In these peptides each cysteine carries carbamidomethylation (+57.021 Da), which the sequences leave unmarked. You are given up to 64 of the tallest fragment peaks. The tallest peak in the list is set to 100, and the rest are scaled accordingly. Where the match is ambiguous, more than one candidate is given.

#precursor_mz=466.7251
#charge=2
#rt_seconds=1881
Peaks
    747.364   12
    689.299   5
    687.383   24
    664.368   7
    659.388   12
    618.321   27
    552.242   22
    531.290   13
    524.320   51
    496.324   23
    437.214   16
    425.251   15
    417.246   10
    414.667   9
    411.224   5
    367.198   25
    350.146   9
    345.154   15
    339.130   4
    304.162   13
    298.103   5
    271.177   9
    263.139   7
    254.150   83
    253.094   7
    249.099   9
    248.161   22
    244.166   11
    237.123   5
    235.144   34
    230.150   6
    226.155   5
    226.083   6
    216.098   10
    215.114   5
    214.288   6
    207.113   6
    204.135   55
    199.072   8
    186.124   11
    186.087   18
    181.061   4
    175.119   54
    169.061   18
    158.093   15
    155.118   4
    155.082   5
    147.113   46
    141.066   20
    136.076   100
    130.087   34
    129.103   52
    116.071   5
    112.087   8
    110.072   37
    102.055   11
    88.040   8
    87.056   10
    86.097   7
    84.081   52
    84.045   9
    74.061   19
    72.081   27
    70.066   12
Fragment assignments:
175.12 → y1+ +R
304.16 → y2+ +E
417.25 → y3+ +I
531.29 → y4+ +N
618.32 → y5+ +S
747.36 → y6+ +E
186.09 → b2+ +AN
169.06 → b2-NH3+
298.10 → b3-NH3+
158.09 → a2+
84.05 → imm. E-H2O
86.10 → imm. L/I
87.06 → imm. N
102.06 → imm. E
112.09 → imm. R-NH3
Best match: ANESNIER 99%
Modifications: none
Formula: C36H61N13O16
Explained intensity: 19%
Taxon: Staphylococcus aureus
Precursor neutral mass: 931.436 Da
Order taken from the database: A1-N2

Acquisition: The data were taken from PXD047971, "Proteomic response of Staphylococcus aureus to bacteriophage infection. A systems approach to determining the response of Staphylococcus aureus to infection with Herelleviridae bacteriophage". Sampled organism(s): Staphylococcus aureus. Sample details: strain: SA191REV (sequence type 239); material: cells; medium: LB. The protease used was trypsin. The instrument in this experiment was Q Exactive HF.